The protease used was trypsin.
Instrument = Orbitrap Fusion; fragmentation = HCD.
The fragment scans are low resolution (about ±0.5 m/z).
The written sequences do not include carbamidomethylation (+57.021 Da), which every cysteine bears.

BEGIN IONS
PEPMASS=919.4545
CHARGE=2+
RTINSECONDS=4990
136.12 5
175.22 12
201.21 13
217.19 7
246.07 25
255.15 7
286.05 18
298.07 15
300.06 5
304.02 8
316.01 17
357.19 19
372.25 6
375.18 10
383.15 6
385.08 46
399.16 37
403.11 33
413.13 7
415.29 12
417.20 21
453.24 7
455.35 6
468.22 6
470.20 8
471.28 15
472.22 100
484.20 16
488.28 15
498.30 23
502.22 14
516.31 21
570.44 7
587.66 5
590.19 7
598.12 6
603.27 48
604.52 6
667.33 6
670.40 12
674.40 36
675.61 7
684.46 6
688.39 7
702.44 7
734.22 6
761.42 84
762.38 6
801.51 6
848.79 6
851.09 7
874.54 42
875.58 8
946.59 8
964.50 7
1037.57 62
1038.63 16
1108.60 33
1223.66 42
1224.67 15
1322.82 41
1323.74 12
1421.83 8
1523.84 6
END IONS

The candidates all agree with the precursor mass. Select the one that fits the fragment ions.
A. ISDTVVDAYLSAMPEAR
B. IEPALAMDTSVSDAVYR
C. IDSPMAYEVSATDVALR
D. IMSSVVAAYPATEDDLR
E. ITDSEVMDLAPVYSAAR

ISDTVVDAYLSAMPEAR, labeled A. Matched b and y ions per candidate: 19 for A, 1 for B, 7 for C, 3 for D and 4 for E.

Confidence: 99%
Fragment matches: 175.22 -> y(1), 246.07 -> y(2), 375.18 -> y(3), 472.22 -> y(4), 603.27 -> y(5), 674.40 -> y(6), 761.42 -> y(7), 874.54 -> y(8), 1037.57 -> y(9), 1108.60 -> y(10), 1223.66 -> y(11), 1322.82 -> y(12), 1421.83 -> y(13), 201.21 -> b(2), 316.01 -> b(3), 417.20 -> b(4), 516.31 -> b(5), 801.51 -> b(8), 964.50 -> b(9), 357.19 -> y(3)-18, 455.35 -> y(4)-17, 298.07 -> b(3)-18, 399.16 -> b(4)-18, 498.30 -> b(5)-18, 946.59 -> b(9)-18, 488.28 -> a(5), 702.44 -> a(7), 136.12 -> imm. Y, 762.38 -> y(7) M+1, 875.58 -> y(8) M+1, 1038.63 -> y(9) M+1, 1224.67 -> y(11) M+1, 1323.74 -> y(12) M+1